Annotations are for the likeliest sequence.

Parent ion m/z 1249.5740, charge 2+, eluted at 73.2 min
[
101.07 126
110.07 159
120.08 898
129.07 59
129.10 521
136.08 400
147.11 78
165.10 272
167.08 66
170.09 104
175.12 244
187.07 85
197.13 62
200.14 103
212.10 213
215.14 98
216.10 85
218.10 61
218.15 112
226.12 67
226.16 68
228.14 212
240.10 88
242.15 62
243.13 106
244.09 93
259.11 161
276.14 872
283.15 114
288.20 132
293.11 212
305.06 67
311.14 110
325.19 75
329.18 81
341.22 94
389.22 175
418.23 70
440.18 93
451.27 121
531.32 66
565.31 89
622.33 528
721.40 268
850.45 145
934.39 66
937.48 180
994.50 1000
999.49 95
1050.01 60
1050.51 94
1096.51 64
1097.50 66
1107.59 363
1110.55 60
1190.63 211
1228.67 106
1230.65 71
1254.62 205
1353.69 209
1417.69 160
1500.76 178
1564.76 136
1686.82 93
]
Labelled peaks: 175.12 [y1 +R], 288.20 [y2 +L], 451.27 [y3 +Y], 565.31 [y4 +N], 622.33 [y5 +G], 721.40 [y6 +V], 850.45 [y7 +E], 937.48 [y8 +S], 994.50 [y9 +G], 1107.59 [y10 +I], 1254.62 [y11 +M(ox)], 1417.69 [y12 +Y], 1564.76 [y13 +F], 276.14 [b2 +FQ], 389.22 [b3 +L], 934.39 [b8], 1190.63 [y11-CH4SO], 1353.69 [y12-CH4SO], 1500.76 [y13-CH4SO], 1686.82 [y15-CH4SO], 259.11 [b2-NH3], 187.07 [int(GE)], 215.14 [int(LE-CO)], 242.15 [int(QL)], 243.13 [int(LE)], 283.15 [int(FY-CO)], 311.14 [int(FY)], 440.18 [int(EFY)], 101.07 [immonium Q], 120.08 [immonium F], 136.08 [immonium Y]
Candidate peptides:
1. FQLEDDGEFYM(ox)IGSEVGNYLR (confidence 99%)
Mods: oxidation on M11; Molecular formula: C111H160N26O38S; Calculated mass: 2497.1108 Da; Mass error: +9.1 ppm; Matched intensity: 67%; Organism: Homo sapiens; Observed mass: 2497.133 Da

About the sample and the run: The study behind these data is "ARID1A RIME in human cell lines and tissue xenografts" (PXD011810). In terms of species, the sample is from Homo sapiens. The study identifies chromatin-bound proteins interacting with ARID1A, BRG1 and estrogen receptor alpha in MCF7 breast cancer cells, and with estrogen receptor alpha in ER-positive patient-derived xenografts, using RIME (rapid immunoprecipitation mass spectrometry of endogenous proteins). IgG pull-downs serve as controls, and xenograft samples were quantified by TMT-multiplexed qPLEX-RIME. Experimental condition: treatment: BRG1 immunoprecipitation; extract: chromatin-bound proteins (RIME); method: Q Exactive HF, data-dependent MS2, label-free. Cleavage enzyme: trypsin. Fragmentation: HCD.